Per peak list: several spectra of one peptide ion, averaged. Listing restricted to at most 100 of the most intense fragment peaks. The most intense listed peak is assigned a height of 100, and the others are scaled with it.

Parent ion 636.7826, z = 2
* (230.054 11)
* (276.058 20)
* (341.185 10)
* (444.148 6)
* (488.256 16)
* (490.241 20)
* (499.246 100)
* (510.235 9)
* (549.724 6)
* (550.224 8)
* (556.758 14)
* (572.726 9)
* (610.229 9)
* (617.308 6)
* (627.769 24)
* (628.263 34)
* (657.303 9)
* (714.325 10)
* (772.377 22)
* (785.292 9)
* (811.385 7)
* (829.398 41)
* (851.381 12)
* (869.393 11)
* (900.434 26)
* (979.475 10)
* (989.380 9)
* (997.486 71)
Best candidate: C(+57.02)DPAGHFFGHK
Reliability: 99%
Mods: carbamidomethylation on C1; Elemental formula: C57H77N17O15S; Calculated mass: 1271.5506 Da; Share of listed intensity explained: 78%; Cleavages seen: 8 of 10; Stretches of unproven order: H6-F7, H10-K11
Peaks accounted for:
276.058  b2
341.185  y3
444.148  b4
488.256  y4
499.246  y9^2
510.235  int(PAGHF)
556.758  y10^2
627.769  parent-H2O^2
628.263  parent-NH3^2
657.303  int(PAGHFF)
772.377  y6
785.292  b7
829.398  y7
900.434  y8
989.380  b9
997.486  y9

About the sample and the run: Material from Zea mays was analysed. The spectra were recorded with CID fragmentation.